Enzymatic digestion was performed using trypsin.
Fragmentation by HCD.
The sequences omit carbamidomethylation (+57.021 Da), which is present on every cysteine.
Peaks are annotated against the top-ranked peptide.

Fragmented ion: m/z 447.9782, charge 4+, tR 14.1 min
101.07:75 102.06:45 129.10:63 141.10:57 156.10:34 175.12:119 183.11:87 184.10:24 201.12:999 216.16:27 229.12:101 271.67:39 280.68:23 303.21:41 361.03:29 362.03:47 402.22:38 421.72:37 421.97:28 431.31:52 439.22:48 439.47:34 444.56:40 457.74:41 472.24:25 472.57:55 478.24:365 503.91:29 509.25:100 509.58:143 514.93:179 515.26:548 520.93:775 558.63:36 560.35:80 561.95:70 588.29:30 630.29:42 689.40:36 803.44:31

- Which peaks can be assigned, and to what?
  175.12	y1
303.21	y2
431.31	y3
216.16	y3++
560.35	y4
280.68	y4++
689.40	y5
803.44	y6
402.22	y6++
588.29	y9++
444.56	y10+++
478.24	y11+++
520.93	y12+++
558.63	y13+++
229.12	b2
271.67	y4-H2O++
457.74	y7-NH3++
201.12	a2
101.07	immonium Q
102.06	immonium E

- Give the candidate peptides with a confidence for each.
  #1 DLQTRDEQNEEKKR (confidence 99%)

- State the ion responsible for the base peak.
  At m/z 201.12: a2, corresponding to the first 2 residues (DL), charge 1+, minus CO.

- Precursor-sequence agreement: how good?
  theoretical_mz=447.9763; error=+4.2 ppm.

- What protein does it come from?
  Myosin-10 (MYH10, P35580), residues 1579 to 1592.